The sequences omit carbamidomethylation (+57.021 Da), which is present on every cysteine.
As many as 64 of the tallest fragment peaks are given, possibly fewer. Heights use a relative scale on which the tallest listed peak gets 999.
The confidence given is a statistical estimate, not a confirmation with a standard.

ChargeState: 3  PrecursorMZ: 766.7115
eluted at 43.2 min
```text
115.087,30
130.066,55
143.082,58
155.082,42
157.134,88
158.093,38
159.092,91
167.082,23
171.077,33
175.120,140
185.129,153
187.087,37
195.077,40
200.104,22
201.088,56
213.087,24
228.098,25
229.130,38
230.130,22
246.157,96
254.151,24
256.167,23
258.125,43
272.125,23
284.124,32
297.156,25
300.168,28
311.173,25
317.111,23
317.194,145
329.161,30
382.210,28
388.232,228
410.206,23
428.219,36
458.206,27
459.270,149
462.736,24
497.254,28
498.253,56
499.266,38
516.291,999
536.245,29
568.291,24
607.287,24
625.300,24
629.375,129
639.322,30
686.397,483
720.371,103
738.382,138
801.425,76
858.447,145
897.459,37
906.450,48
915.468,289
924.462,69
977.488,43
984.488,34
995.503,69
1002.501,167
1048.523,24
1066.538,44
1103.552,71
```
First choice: LAAGDGPGVWAAETSGGN[Deamidated]GLGAAAAR
Confidence: near certain, 99%
Molecular formula: C97H152N30O35
Mass error: +3.9 ppm
Intensity explained: 89%
Peaks accounted for: {"y1": 175.120, "y2": 246.157, "y3": 317.194, "y4": 388.232, "y5": 459.270, "y6": 516.291, "y7": 629.375, "y8": 686.397, "y9": 801.425, "y10": 858.447, "y11": 915.468, "y12": 1002.501, "y13": 1103.552, "b2": 185.129, "b3": 256.167, "b5": 428.219, "b9": 738.382, "b10": 924.462, "b11": 995.503, "b12": 1066.538, "y1-NH3": 158.093, "y2-NH3": 229.130, "y3-NH3": 300.168, "y6-NH3": 499.266, "y12-H2O": 984.488, "b5-H2O": 410.206, "b9-H2O": 720.371, "b10-H2O": 906.450, "b11-H2O": 977.488, "b12-H2O": 1048.523, "a2": 157.134, "internal AA-CO": 115.087, "internal AA": 143.082, "internal GP": 155.082, "internal AAG": 200.104, "internal AE": 201.088, "internal WA-CO": 230.130, "internal PGV": 254.151, "internal WA": 258.125, "internal AAE": 272.125, "internal GPGV": 311.173, "internal SGGN[Deamidated]": 317.111, "internal WAA": 329.161, "internal WAAE": 458.206, "imm W": 159.092}

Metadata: Species sampled: Homo sapiens. The protease used was trypsin. Peptide fragmentation: HCD.